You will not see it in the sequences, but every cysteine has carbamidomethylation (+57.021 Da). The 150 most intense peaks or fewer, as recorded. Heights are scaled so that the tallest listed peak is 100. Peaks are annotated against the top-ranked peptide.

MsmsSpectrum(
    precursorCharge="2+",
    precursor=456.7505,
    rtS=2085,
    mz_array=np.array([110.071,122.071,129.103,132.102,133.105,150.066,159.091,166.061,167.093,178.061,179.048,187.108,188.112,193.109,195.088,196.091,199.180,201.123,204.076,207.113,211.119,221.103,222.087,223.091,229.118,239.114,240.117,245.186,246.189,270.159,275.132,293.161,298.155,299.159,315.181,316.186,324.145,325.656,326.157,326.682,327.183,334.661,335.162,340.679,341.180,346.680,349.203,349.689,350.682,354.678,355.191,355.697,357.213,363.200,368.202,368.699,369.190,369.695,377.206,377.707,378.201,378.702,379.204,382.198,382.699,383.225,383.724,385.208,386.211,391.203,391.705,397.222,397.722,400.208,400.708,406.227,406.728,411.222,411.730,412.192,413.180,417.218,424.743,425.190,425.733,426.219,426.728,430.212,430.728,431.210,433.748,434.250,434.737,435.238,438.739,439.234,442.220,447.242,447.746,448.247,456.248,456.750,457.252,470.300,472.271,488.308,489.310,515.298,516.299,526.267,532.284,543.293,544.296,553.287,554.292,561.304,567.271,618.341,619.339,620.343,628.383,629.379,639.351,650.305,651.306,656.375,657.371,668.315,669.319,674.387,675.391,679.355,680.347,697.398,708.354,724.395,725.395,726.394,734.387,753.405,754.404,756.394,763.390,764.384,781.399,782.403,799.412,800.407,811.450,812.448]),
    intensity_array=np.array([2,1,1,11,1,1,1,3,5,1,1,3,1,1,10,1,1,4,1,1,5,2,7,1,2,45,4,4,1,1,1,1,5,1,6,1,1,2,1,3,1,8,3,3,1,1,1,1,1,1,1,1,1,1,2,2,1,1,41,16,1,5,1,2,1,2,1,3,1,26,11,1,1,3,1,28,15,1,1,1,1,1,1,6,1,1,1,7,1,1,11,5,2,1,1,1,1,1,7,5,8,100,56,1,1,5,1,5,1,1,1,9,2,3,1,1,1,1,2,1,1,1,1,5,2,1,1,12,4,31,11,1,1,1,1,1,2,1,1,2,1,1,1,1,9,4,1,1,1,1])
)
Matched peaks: y1 +L 132.102, y2 +I 245.186, y4 +KD 488.308, y5 +W 674.387, y6 +H 811.450, y6^2+ 406.227, b2 +TH 239.114, b3 +W 425.190, b4 +K 553.287, b5 +D 668.315, b5^2+ 334.661, b6 +I 781.399, b6^2+ 391.203, y4-18 470.300, y5-18 656.375, y6-18^2+ 397.222, b2-18 221.103, b5-18 650.305, b5-18^2+ 325.656, b6-18 763.390, b6-18^2+ 382.198, a2 211.119, a6 753.405, precursor-18^2+ 447.746, precursor^2+ 456.750, DI-28 internal 201.123, DI internal 229.118, WK internal 315.181, HW internal 324.145, KDI internal 357.213, WKD internal 430.212, WKDI internal 543.293, HWKD internal 567.271, H immonium 110.071, W immonium 159.091, y1 isotope 133.105, b2 isotope 240.117, y2 isotope 246.189, WK internal isotope 316.186, b5-18^2+ isotope 326.157, b5^2+ isotope 335.162, b6-18^2+ isotope 382.699, b6^2+ isotope 391.705, y6-18^2+ isotope 397.722, y6^2+ isotope 406.728, precursor-18^2+ isotope 448.247, precursor^2+ isotope 457.252, y4 isotope 489.310, WKDI internal isotope 544.296, b4 isotope 554.292, b5-18 isotope 651.306, b5 isotope 669.319, y5 isotope 675.391, a6 isotope 754.404, b6 isotope 782.403, y6 isotope 812.448
Putative IDs:
  THWKDIL, 0.99
Mods: none
Monoisotopic mass: 911.4865 Da
Mass error: -0.1 ppm
Matched intensity: 70%
Bonds covered: 6 of 6

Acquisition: Sample conditions: run type: standard. Fragmented using HCD. These are synthetic peptides, not a digest.